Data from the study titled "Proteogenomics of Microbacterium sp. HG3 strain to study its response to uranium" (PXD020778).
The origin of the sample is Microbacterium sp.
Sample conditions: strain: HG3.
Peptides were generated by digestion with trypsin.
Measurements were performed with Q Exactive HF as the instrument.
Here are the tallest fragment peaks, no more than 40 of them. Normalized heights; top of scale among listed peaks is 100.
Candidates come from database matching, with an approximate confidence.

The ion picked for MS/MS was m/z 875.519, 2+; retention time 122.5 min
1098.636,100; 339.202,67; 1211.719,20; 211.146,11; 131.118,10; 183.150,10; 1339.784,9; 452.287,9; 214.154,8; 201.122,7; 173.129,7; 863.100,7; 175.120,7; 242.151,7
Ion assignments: a2 (173.129), y1 (175.120), int(LP-CO) (183.150), b2 (201.122), int(LP) (211.146), int(LQ-CO) (214.154), int(LQ) (242.151), int(PLQ) (339.202), int(LPLQ) (452.287), y9 (1098.636), y10 (1211.719), y11 (1339.784)
Peptide matches:
#1 SLPLQLPENMLLLIR	good
Monoisotopic mass: 1749.0223 Da | Matched intensity: 94% | Backbone bonds with an ion: 5 of 14 | Precursor neutral mass: 1749.023 Da | Stretches of unproven order: S1-L2, P3-L4, P7-I14